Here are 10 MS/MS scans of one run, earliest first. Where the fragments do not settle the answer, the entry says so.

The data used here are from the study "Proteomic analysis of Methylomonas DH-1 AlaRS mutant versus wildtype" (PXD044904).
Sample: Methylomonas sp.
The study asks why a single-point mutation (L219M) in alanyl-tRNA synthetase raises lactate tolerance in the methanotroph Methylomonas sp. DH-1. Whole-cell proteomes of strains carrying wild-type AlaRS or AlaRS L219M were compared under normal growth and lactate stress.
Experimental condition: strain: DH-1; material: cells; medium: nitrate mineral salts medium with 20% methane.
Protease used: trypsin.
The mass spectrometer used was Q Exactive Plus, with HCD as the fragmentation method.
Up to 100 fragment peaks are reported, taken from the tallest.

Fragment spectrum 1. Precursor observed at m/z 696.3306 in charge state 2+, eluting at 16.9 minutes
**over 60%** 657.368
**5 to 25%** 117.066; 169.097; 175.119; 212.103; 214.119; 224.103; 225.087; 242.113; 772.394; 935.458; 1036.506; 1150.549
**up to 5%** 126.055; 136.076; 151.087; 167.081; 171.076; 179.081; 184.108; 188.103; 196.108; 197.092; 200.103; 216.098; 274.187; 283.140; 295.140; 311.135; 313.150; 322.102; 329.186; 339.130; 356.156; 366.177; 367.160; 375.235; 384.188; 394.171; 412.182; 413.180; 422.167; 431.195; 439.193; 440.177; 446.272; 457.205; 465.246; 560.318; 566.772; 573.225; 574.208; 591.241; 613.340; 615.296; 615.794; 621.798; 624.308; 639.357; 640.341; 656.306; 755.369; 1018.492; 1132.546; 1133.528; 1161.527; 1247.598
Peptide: (+57.02)-SPNTYDPNATVR
ID confidence: 85%
Formula: C58H90N18O22
Calculated mass: 1390.6477 Da
Measured neutral mass: 1390.647 Da
Peak assignments:
- a1+, 117.066
- imm(Y), 136.076
- y1+, 175.119
- PN-CO internal, 184.108
- NT-CO internal, 188.103
- PN internal, 212.103
- a2+, 214.119
- NT internal, 216.098
- b2-H2O+, 224.103
- b2+, 242.113
- y2+, 274.187
- PNA internal, 283.140
- PNT-H2O internal, 295.140
- PNT internal, 313.150
- y6++, 329.186
- b3-NH3+, 339.130
- b3+, 356.156
- y3+, 375.235
- PNAT internal, 384.188
- b4-H2O+, 439.193
- b4-NH3+, 440.177
- y4+, 446.272
- b4+, 457.205
- y5+, 560.318
- y10-H2O++, 566.772
- PNTYD internal, 591.241
- y11-H2O++, 615.296
- y11-NH3++, 615.794
- y11++, 624.308
- y6-H2O+, 639.357
- y6-NH3+, 640.341
- y6+, 657.368
- y7-NH3+, 755.369
- y7+, 772.394
- y8+, 935.458
- y9-H2O+, 1018.492
- y9+, 1036.506
- y10-H2O+, 1132.546
- y10-NH3+, 1133.528
- y10+, 1150.549
- y11+, 1247.598

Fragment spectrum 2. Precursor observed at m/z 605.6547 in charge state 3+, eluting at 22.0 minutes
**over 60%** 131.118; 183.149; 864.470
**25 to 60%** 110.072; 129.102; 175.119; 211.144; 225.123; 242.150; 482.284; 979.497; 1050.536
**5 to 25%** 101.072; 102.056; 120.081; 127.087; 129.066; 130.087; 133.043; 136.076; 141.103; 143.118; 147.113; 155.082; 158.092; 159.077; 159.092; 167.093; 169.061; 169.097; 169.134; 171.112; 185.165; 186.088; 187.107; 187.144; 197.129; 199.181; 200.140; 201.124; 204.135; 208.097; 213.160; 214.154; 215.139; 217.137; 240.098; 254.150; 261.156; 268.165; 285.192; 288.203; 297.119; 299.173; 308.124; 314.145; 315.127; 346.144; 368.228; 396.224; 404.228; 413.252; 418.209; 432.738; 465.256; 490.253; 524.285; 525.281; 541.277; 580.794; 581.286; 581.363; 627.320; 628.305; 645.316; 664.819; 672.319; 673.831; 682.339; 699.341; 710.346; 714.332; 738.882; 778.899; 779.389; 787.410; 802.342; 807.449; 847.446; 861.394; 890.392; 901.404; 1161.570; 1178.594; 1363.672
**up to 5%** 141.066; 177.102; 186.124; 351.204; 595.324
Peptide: LQPLGQQADGPEVH(+57.02)IR
ID confidence: 90%
Formula: C78H127N25O25
Calculated mass: 1813.9435 Da
Measured neutral mass: 1813.942 Da
Peak assignments:
- imm(Q), 101.072
- imm(E), 102.056
- imm(H), 110.072
- GP-CO internal, 127.087
- LG-CO internal, 143.118
- GP internal, 155.082
- y1-NH3+, 158.092
- LG internal, 171.112
- y1+, 175.119
- PL-CO internal, 183.149
- GQ internal, 186.088
- PL internal, 211.144
- a2+, 214.154
- b2-NH3+, 225.123
- b2+, 242.150
- PLG internal, 268.165
- y2+, 288.203
- LGQ internal, 299.173
- GQQ internal, 314.145
- QPLG internal, 396.224
- y6++, 404.228
- y7++, 432.738
- y3-NH3+, 465.256
- y3+, 482.284
- y8++, 490.253
- PLGQQ internal, 524.285
- y10-H2O++, 580.794
- y10-NH3++, 581.286
- PLGQQA internal, 595.324
- y11-NH3++, 645.316
- y12-NH3++, 673.831
- y12++, 682.339
- y13++, 738.882
- y14-NH3++, 778.899
- y14++, 787.410
- y6+, 807.449
- y7-NH3+, 847.446
- y7+, 864.470
- y8+, 979.497
- y9+, 1050.536
- y10-NH3+, 1161.570
- y10+, 1178.594
- y12+, 1363.672

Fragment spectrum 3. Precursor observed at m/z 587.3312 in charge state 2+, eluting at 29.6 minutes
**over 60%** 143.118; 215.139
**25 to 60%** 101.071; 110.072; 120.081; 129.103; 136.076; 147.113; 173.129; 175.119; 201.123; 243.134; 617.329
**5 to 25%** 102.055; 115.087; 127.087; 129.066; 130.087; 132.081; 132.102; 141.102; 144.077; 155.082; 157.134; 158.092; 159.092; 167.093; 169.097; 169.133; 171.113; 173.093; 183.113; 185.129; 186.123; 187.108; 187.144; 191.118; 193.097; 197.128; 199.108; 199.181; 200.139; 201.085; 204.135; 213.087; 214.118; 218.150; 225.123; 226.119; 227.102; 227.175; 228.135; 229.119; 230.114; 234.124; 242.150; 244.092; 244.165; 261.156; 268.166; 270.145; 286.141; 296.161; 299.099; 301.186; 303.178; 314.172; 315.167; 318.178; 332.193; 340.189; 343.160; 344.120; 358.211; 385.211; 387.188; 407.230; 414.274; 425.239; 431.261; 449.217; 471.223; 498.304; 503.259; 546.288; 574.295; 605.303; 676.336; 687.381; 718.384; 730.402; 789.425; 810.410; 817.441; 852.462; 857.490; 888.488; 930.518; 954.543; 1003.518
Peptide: ELLSIADVNAK at M+1
ID confidence: 99%
Formula: C51H89N13O18
Calculated mass: 1171.6449 Da
Measured neutral mass: 1172.648 Da (M+1 peak)
Peak assignments:
- a1+, 102.055
- y1-H2O+, 129.103
- y1-NH3+, 130.087
- y1+, 147.113
- y2-H2O+, 200.139
- y2-NH3+, 201.123
- a2+, 215.139
- y2+, 218.150
- b2-H2O+, 225.123
- b2+, 243.134
- ADV internal, 286.141
- y3-NH3+, 315.167
- y3+, 332.193
- SIAD internal, 387.188
- b4-H2O+, 425.239
- y4+, 431.261
- y5+, 546.288
- y6+, 617.329
- y8+, 817.441
- y9+, 930.518

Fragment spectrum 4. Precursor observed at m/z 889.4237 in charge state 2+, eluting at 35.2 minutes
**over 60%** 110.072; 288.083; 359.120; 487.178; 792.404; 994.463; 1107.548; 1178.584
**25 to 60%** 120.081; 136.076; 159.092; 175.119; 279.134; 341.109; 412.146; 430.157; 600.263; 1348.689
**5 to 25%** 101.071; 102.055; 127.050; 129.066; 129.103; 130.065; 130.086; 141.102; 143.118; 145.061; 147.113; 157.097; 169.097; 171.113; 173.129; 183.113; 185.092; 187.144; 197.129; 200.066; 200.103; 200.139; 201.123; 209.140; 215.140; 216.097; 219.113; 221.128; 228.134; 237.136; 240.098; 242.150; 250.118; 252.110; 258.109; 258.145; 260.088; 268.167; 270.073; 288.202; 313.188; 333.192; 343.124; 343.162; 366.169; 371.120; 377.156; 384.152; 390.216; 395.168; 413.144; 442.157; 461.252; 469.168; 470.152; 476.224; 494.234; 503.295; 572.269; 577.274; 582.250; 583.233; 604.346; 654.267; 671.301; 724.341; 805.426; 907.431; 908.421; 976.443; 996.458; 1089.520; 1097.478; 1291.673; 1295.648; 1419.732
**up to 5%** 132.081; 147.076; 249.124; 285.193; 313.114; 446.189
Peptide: DD(+57.02)AAGLAISDGMTSQIR
ID confidence: 35%
Alternative assignments: D(+57.02)DAAGLAISDGMTSQIR, probability 30%; (+57.02)-DDAAGLAISDGMTSQIR, probability 5%
Positional isomers that this scan does not fully resolve.
Measured neutral mass: 1776.833 Da
Peak assignments under the best match:
- imm(Q), 101.071
- AG internal, 129.066
- GL-CO internal, 143.118
- GL internal, 171.113
- IS-CO internal, 173.129
- y1+, 175.119
- IS-H2O internal, 183.113
- AAG internal, 200.103
- IS internal, 201.123
- SQ internal, 216.097
- QI internal, 242.150
- a2+, 260.088
- b2-H2O+, 270.073
- b2+, 288.083
- y2+, 288.202
- AAGL internal, 313.188
- b3-H2O+, 341.109
- b3+, 359.120
- b4-H2O+, 412.146
- b4+, 430.157
- b5-H2O+, 469.168
- b5+, 487.178
- y4+, 503.295
- a6+, 572.269
- b6-H2O+, 582.250
- b6+, 600.263
- y5+, 604.346
- b7+, 671.301
- y7+, 792.404
- y8+, 907.431
- y9+, 994.463
- y10+, 1107.548
- y11+, 1178.584
- y12+, 1291.673
- y13+, 1348.689
- y14+, 1419.732

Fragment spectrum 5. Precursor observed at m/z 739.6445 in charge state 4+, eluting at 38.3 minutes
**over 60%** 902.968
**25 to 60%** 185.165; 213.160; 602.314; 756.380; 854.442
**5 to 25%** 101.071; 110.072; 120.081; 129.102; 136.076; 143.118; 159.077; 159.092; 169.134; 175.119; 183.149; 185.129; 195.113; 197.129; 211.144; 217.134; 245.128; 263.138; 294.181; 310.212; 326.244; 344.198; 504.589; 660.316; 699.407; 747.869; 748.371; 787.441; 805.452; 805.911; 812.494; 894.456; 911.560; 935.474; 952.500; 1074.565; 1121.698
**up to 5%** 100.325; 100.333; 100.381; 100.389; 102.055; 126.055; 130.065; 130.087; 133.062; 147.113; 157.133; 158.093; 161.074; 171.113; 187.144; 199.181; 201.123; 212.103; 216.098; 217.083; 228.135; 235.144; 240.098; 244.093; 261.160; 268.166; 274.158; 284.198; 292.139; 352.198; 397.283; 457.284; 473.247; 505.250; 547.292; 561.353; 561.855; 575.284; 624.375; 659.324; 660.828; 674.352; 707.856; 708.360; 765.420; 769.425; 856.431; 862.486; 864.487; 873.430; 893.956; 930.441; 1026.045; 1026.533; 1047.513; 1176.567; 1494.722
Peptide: LVLATGSYPFVPPVPGHERPQC(+57.02)LVYR at M+3
ID confidence: 99%
Formula: C137H210N36O35S
Calculated mass: 2951.5480 Da
Measured neutral mass: 2954.549 Da (M+3 peak)
Peak assignments:
- imm(Q), 101.071
- imm(E), 102.055
- imm(H), 110.072
- imm(F), 120.081
- imm(Y), 136.076
- LA-CO internal, 157.133
- y1-NH3+, 158.093
- TG internal, 159.077
- VP-CO internal, 169.134
- y1+, 175.119
- LA internal, 185.129
- a2+, 185.165
- PP internal, 195.113
- VP internal, 197.129
- b2+, 213.160
- PF-CO internal, 217.134
- VY-CO internal, 235.144
- PF internal, 245.128
- VY internal, 263.138
- VLA internal, 284.198
- PGH internal, 292.139
- VPP internal, 294.181
- b3+, 326.244
- PFV internal, 344.198
- b4+, 397.283
- y12+++, 504.589
- y15+++, 602.314
- b7-H2O+, 624.375
- y11++, 707.856
- y11++ M+1, 708.360
- y12-NH3++, 747.869
- y12-NH3++ M+1, 748.371
- y12++, 756.380
- b8-H2O+, 787.441
- b8+, 805.452
- y13++, 805.911
- y14++, 854.442
- y15-H2O++, 893.956
- y15-NH3++, 894.456
- y15++, 902.968
- y7+, 935.474
- y16++, 952.500
- y17++, 1026.045
- y18++, 1074.565
- y12-NH3+, 1494.722

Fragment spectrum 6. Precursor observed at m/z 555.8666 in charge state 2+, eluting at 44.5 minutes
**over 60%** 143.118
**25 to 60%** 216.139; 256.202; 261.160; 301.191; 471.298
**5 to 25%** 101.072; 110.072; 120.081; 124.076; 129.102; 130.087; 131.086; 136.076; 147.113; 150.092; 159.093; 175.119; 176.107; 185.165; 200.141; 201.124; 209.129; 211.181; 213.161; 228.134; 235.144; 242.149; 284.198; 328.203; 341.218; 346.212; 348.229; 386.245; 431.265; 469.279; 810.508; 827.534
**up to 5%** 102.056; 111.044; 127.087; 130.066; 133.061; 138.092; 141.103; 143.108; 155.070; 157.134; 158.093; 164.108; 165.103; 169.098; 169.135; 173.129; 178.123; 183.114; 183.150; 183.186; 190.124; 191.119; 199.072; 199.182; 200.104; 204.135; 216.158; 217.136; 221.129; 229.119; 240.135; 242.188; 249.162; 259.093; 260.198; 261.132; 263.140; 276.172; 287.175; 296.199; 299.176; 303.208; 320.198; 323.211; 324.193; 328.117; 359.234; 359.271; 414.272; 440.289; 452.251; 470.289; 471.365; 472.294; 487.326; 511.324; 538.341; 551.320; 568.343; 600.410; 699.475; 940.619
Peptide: (+57.02)-ILQVLQVLK
ID confidence: 75%
Measured neutral mass: 1109.719 Da
Peak assignments:
- imm(Q), 101.072
- y1-H2O+, 129.102
- y1-NH3+, 130.087
- a1+, 143.118
- y1+, 147.113
- y2-H2O+, 242.188
- a2+, 256.202
- y2+, 260.198
- b2+, 284.198
- LQV internal, 341.218
- y3+, 359.271
- y7++, 414.272
- VLQV internal, 440.289
- QVLQ internal, 469.279
- y4+, 487.326
- b4+, 511.324
- y5+, 600.410
- y6+, 699.475
- y7-NH3+, 810.508
- y7+, 827.534
- y8+, 940.619

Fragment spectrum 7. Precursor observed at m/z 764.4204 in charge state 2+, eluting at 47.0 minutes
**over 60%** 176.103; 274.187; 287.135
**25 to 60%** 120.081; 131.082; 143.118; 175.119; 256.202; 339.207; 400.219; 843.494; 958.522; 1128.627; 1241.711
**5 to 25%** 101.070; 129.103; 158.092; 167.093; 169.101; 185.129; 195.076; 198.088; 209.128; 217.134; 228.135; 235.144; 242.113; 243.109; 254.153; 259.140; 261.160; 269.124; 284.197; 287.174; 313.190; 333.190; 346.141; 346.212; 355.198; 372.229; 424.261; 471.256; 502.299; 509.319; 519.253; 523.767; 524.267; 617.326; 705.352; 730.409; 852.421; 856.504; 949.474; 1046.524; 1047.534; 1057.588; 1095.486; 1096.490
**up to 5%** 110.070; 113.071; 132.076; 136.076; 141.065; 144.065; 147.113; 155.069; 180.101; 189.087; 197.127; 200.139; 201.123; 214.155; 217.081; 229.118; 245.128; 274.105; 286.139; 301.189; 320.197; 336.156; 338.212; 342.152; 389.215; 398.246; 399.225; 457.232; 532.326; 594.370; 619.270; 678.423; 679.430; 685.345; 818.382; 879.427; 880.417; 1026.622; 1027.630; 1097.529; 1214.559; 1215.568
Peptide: (+57.02)-TQIAVDLLDLDVR
ID confidence: 70%
Measured neutral mass: 1526.826 Da
Peak assignments:
- imm(Q), 101.070
- a1+, 131.082
- y1-NH3+, 158.092
- y1+, 175.119
- IA internal, 185.129
- DL-CO internal, 201.123
- DL internal, 229.118
- a2+, 259.140
- b2-H2O+, 269.124
- y2+, 274.187
- IAV internal, 284.197
- AVD internal, 286.139
- b2+, 287.135
- y3+, 389.215
- IAVD internal, 399.225
- b3+, 400.219
- DLLD internal, 457.232
- b4+, 471.256
- y4+, 502.299
- y5+, 617.326
- b6+, 685.345
- y6+, 730.409
- y7+, 843.494
- y8+, 958.522
- y9+, 1057.588
- y10+, 1128.627
- y11+, 1241.711

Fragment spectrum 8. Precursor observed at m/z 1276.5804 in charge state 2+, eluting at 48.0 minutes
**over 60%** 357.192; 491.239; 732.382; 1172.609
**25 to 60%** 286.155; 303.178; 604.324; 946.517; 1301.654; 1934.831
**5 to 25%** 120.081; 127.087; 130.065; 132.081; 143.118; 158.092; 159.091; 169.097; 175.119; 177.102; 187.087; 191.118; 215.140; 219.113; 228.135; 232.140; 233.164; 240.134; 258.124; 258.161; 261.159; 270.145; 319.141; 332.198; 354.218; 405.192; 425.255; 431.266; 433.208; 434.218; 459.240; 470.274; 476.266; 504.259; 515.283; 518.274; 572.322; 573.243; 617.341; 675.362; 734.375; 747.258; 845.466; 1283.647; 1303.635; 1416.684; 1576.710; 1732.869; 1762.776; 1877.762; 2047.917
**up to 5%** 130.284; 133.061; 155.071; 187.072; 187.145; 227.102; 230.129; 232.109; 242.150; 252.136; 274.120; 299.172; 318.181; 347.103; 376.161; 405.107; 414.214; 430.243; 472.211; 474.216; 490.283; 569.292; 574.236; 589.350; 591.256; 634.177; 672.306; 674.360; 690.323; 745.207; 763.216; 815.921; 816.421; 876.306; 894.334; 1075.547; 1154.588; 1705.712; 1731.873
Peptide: VWAFLGDGEC(+57.02)DEPETLGAIGMAGR at M+1
ID confidence: 99%
Formula: C110H167N29O37S2
Calculated mass: 2550.1519 Da
Measured neutral mass: 2551.146 Da (M+1 peak)
Peak assignments:
- imm(F), 120.081
- y1-NH3+, 158.092
- imm(W), 159.091
- y1+, 175.119
- GE internal, 187.072
- TL-CO internal, 187.145
- AF-CO internal, 191.118
- TL internal, 215.140
- AF internal, 219.113
- EP internal, 227.102
- WA-CO internal, 230.129
- y2+, 232.140
- FL-CO internal, 233.164
- LGA internal, 242.150
- WA internal, 258.124
- a2+, 258.161
- FL internal, 261.159
- b2+, 286.155
- GAIG internal, 299.172
- y3+, 303.178
- FLG internal, 318.181
- AFL internal, 332.198
- GEC(+57.02) internal, 347.103
- b3+, 357.192
- EC(+57.02)D internal, 405.107
- WAF internal, 405.192
- FLGD internal, 433.208
- y4+, 434.218
- y5-NH3+, 474.216
- a4+, 476.266
- y5+, 491.239
- b4+, 504.259
- WAFL internal, 518.274
- PETLGA internal, 569.292
- a5+, 589.350
- y6+, 604.324
- b5+, 617.341
- b6+, 674.360
- y7+, 675.362
- y8+, 732.382
- y9+, 845.466
- y10+, 946.517
- y11+, 1075.547
- y12+, 1172.609
- y13-H2O+, 1283.647
- y13+, 1301.654
- y14+, 1416.684
- y15+, 1576.710
- y17+, 1762.776
- y19+, 1934.831
- y20+, 2047.917

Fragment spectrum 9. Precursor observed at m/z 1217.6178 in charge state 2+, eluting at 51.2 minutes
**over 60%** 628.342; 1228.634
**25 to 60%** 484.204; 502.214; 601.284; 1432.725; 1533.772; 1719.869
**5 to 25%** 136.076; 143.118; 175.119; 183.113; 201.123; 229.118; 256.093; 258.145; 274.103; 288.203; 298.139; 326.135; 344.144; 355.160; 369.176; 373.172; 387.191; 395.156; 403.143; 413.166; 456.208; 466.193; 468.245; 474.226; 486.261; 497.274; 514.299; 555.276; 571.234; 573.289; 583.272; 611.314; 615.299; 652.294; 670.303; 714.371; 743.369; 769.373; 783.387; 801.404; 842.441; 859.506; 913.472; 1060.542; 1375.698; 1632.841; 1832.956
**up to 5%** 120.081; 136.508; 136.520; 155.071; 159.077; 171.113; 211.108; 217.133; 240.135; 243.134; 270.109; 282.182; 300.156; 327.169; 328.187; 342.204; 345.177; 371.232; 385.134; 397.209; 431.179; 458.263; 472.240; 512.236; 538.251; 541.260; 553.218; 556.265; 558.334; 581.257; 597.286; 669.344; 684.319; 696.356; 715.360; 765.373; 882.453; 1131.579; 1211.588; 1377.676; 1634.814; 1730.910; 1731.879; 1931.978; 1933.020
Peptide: EVDSAVLSVTGFPAFAVDNPELR at M+1
ID confidence: 99%
Formula: C109H169N27O36
Calculated mass: 2432.2224 Da
Measured neutral mass: 2433.221 Da (M+1 peak)
Peak assignments:
- imm(F), 120.081
- AV-CO internal, 143.118
- SA internal, 159.077
- AV internal, 171.113
- y1+, 175.119
- a2+, 201.123
- b2-H2O+, 211.108
- b2+, 229.118
- SAV-H2O internal, 240.135
- EL internal, 243.134
- DSA-H2O internal, 256.093
- SAV internal, 258.145
- DSA internal, 274.103
- y2+, 288.203
- b3-H2O+, 326.135
- b3+, 344.144
- SVTG internal, 345.177
- SAVL internal, 371.232
- VDSA internal, 373.172
- b4-H2O+, 413.166
- b4+, 431.179
- b5-H2O+, 484.204
- y4-NH3+, 497.274
- b5+, 502.214
- y4+, 514.299
- a6+, 573.289
- b6-H2O+, 583.272
- b6+, 601.284
- y5-NH3+, 611.314
- y5+, 628.342
- b7-H2O+, 696.356
- b7+, 714.371
- y6+, 743.369
- b8-H2O+, 783.387
- b8+, 801.404
- y7+, 842.441
- b9-H2O+, 882.453
- y8+, 913.472
- y9+, 1060.542
- y10+, 1131.579
- y11+, 1228.634
- y12+, 1375.698
- y13+, 1432.725
- y14+, 1533.772
- y15+, 1632.841
- y16+, 1719.869
- y17+, 1832.956

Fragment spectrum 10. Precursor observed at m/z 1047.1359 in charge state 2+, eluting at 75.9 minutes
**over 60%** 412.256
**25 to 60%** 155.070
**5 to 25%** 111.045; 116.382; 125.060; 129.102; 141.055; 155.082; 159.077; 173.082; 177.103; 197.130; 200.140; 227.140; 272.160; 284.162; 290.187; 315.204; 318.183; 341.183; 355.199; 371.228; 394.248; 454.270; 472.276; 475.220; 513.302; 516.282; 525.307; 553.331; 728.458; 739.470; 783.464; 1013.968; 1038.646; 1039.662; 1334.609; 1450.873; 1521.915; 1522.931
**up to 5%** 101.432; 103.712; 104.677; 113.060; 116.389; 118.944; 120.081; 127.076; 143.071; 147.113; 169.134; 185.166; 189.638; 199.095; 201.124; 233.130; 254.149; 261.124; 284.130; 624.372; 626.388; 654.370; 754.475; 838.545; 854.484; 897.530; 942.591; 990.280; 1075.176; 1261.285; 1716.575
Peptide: SALVTVAADLLSLVLLTPPAK at M+1
ID confidence: 99%
Formula: C97H170N22O28
Calculated mass: 2091.2555 Da
Measured neutral mass: 2092.257 Da (M+1 peak)
Peak assignments:
- y1-H2O+, 129.102
- y1+, 147.113
- b2+, 159.077
- y2-H2O+, 200.140
- y2-NH3+, 201.124
- b3-H2O+, 254.149
- b3+, 272.160
- y3+, 315.204
- b4+, 371.228
- y4+, 412.256
- b5-H2O+, 454.270
- b5+, 472.276
- y5+, 513.302
- b6-H2O+, 553.331
- b7-H2O+, 624.372
- y6+, 626.388
- y7+, 739.470
- y8+, 838.545
- y10+, 1038.646
- y14+, 1450.873
- y15+, 1521.915
- y15+ M+1, 1522.931